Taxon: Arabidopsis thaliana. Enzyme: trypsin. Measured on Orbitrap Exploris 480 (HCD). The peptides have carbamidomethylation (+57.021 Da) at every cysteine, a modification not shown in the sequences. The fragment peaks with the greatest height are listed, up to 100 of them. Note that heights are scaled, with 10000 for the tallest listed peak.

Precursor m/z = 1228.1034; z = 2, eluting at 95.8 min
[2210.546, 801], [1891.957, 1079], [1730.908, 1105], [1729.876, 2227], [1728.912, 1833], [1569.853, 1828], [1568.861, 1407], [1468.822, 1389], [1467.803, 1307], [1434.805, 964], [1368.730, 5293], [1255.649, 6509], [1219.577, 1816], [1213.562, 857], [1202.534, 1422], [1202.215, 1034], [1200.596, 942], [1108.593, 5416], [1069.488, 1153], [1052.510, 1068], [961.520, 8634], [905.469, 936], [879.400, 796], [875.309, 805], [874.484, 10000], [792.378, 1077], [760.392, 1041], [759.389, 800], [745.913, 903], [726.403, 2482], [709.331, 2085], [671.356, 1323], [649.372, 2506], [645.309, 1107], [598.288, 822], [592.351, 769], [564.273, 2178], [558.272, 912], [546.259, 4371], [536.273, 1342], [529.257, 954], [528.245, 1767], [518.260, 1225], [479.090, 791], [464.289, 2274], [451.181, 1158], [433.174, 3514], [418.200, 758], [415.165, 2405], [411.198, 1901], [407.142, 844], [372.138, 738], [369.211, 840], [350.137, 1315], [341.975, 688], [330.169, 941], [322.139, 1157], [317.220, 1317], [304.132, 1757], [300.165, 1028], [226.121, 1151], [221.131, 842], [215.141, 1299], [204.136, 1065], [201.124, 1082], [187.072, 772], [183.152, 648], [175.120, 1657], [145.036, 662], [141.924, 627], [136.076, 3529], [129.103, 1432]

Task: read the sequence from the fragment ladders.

Precursor m/z = 1228.1034, charge = 2+, neutral mass = 2454.192 Da.

y series, C-terminal end first, starting from the mass of water plus a proton (19.018):
y2 204.136: +185.118 = perhaps G + K (order unknown)
y3 317.220: +113.084 = L/I
y4 464.289: +147.069 = F
y5 592.351: +128.062 = Q
y6 649.372: +57.021 = G
y8 874.484: +225.112 = perhaps P + Q (order unknown)
y9 961.520: +87.036 = S
y10 1108.593: +147.073 = F
y11 1255.649: +147.056 = F
y12 1368.730: +113.081 = L/I
y13 1467.803: +99.073 = V
y14 1568.861: +101.058 = T
y16 1891.957: +323.096 = perhaps C(+57.02) + Y (order unknown)
From the last y ion to the whole peptide (MH+): 563.24 = a stretch that the mass alone does not identify

b ladder, read from the N-terminal end, beginning with a proton (1.007):
b? 187.072: +186.065 = perhaps W, or A + D, or E + G (order unknown)
b? 350.137: +163.065 = Y
b? 451.181: +101.044 = T
b? 564.273: +113.092 = L/I

So far the sequence reads {186.065}YTL{323.096}TVLFFS{225.112}GQFL{185.118}, with masses in place of the unread parts. Any L could be I.

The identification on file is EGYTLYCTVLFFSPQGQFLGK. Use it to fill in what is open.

186.065 Da is EG, whose residues add up to 186.064.
323.096 Da is YC[Carbamidomethyl], whose residues add up to 323.094.
225.112 Da is PQ, whose residues add up to 225.111.
185.118 Da is GK, whose residues add up to 185.116.
The whole peptide comes to 2454.193 Da, against 2454.192 measured.

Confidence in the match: very high, 99%
Peak identities:
* 204.136 = y2
* 317.220 = y3
* 464.289 = y4
* 592.351 = y5
* 649.372 = y6
* 874.484 = y8
* 961.520 = y9
* 1108.593 = y10
* 1255.649 = y11
* 1368.730 = y12
* 1467.803 = y13
* 1568.861 = y14
* 1728.912 = y15
* 1891.957 = y16
* 187.072 = b2
* 350.137 = b3
* 451.181 = b4
* 564.273 = b5
* 129.103 = y1-H2O
* 760.392 = y7-NH3
* 433.174 = b4-H2O
* 546.259 = b5-H2O
* 709.331 = b6-H2O
* 1069.488 = b9-H2O
* 322.139 = a3
* 536.273 = a5
* 1219.577 = prec-NH3^2
* 201.124 = int. TV
* 215.141 = int. TL
* 226.121 = int. PQ
* 411.198 = int. PQGQ
* 558.272 = int. PQGQF
* 671.356 = int. PQGQFL
* 136.076 = immonium Y
* 1569.853 = y14 13C